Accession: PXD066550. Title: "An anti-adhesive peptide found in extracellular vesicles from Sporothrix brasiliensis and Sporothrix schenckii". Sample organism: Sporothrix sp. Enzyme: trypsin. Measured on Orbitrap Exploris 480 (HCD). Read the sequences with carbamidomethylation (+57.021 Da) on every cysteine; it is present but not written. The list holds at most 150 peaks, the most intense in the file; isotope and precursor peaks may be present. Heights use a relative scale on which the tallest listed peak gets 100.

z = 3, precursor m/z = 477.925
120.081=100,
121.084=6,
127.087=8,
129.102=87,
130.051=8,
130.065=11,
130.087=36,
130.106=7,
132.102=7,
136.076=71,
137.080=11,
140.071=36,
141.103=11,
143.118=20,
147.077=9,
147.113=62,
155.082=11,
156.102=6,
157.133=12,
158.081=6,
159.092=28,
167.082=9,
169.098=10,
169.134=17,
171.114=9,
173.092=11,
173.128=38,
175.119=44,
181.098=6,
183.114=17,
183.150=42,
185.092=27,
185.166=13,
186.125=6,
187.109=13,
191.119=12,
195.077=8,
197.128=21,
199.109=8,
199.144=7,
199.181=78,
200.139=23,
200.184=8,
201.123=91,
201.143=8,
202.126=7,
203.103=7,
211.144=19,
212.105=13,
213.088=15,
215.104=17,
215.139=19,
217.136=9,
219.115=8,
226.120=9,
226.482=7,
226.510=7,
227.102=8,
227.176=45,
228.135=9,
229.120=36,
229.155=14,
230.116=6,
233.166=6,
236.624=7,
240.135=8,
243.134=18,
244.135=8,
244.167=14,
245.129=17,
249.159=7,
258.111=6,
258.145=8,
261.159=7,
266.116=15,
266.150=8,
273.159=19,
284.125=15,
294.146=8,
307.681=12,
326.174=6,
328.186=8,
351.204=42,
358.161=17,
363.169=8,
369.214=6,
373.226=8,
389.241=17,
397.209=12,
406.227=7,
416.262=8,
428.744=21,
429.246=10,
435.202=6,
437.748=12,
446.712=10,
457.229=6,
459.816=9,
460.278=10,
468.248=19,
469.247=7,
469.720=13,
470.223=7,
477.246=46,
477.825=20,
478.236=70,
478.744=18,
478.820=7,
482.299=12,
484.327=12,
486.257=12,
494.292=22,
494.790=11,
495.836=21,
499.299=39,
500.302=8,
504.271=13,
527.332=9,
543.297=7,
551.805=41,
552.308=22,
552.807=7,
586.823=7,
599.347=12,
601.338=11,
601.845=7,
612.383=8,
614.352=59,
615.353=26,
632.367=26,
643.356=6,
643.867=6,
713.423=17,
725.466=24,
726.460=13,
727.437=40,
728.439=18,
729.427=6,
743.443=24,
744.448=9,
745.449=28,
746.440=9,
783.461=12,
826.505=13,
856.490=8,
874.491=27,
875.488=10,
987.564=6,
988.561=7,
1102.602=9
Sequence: ETVDLELKDLEK
Confidence in the match: 99%
Molecular formula: C62H106N14O24
Monoisotopic mass: 1430.7504 Da
Intensity explained: 28%
Cleavages seen: 9 of 11
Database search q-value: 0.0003
Protein: ATP synthase subunit d, mitochondrial (ATP7, A0ABP0D3H0)
Ion assignments:
* 129.102 = y1-H2O
* 147.113 = y1
* 614.352 = y5-H2O
* 551.805 = y9²⁺
* 727.437 = y6-H2O
* 130.087 = y1-NH3
* 745.449 = y6
* 874.491 = y7
* 615.353 = y5-H2O isotope
* 632.367 = y5
* 494.292 = y8²⁺
* 552.308 = y9²⁺ isotope
* 428.744 = y7-H2O²⁺
* 728.439 = y6-H2O isotope
* 358.161 = int DLE
* 389.241 = y3
* 213.088 = b2-H2O
* 504.271 = y4
* 486.257 = y4-H2O
* 437.748 = y7²⁺
* 307.681 = y5-H2O²⁺
* 494.790 = y8²⁺ isotope
* 601.338 = y10²⁺
* 875.488 = y7 isotope
* 429.246 = y7-H2O²⁺ isotope
* 1102.602 = y9
* 328.186 = int VDL
* 258.145 = y2-H2O
* 373.226 = y6²⁺
* 203.103 = a2
* 552.807 = y9²⁺ 2nd isotope
* 543.297 = y9-NH3²⁺
* 601.845 = y10²⁺ isotope
* 643.356 = y11-NH3²⁺
* 457.229 = int VDLE